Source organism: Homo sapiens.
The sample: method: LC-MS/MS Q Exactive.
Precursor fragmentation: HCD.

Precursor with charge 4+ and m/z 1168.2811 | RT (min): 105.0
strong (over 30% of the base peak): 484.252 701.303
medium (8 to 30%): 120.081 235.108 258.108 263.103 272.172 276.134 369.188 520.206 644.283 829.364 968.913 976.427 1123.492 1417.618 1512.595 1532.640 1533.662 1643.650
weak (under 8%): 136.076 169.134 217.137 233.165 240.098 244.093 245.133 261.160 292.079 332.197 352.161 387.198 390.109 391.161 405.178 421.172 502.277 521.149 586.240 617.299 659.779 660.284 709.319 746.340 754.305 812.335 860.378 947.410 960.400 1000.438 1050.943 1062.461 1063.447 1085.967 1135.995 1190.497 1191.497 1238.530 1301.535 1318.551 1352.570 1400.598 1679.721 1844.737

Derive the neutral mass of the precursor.
4669.095 Da, which is the difference m/z − 1.00728 multiplied by 4.

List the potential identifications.
LMGSLDENSDQQVDFQEYAVFLALITVMC(cam)NDFFQGC(cam)PDRP
Match confidence: 99%
Other candidates: none close

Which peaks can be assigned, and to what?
{"484.252": "y4+", "701.303": "y6+", "272.172": "y2+", "120.081": "immonium F", "829.364": "y7+", "976.427": "y8+", "235.108": "int. YA", "644.283": "y5+", "276.134": "int. FQ", "1643.650": "y13+", "369.188": "y3-H2O+", "258.108": "int. QE", "1123.492": "y9+", "520.206": "int. DFQE", "1417.618": "b13+", "1512.595": "y12+", "1532.640": "b14+", "263.103": "int. DF", "1318.551": "b12+", "1062.461": "b10+", "217.137": "a2+", "617.299": "b6+", "812.335": "y7-NH3+", "332.197": "int. FLA", "1238.530": "y10+", "390.109": "int. C(cam)ND", "746.340": "b7+", "391.161": "int. DFQ", "421.172": "int. QEY", "1191.497": "b11+ isotope", "1352.570": "y11+", "860.378": "b8+", "387.198": "y3+", "240.098": "int. QE-H2O", "521.149": "int. MC(cam)ND", "261.160": "int. FL", "136.076": "immonium Y", "405.178": "int. FQE", "1190.497": "b11+", "1400.598": "b13-NH3+", "502.277": "b5+", "233.165": "int. FL-CO", "1679.721": "b15+", "245.133": "b2+", "292.079": "int. MC(cam)", "244.093": "int. EN", "1301.535": "b12-NH3+", "947.410": "b9+"}

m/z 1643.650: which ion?
It is y13+ at m/z 1643.650: the last 13 residues (MCNDFFQGCPDRP), charge 1+.

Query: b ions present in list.
b2, b5, b6, b7, b8, b9, b10, b11, b12, b13, b14 and b15.

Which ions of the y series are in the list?
y2, y3, y4, y5, y6, y7, y8, y9, y10, y11, y12 and y13.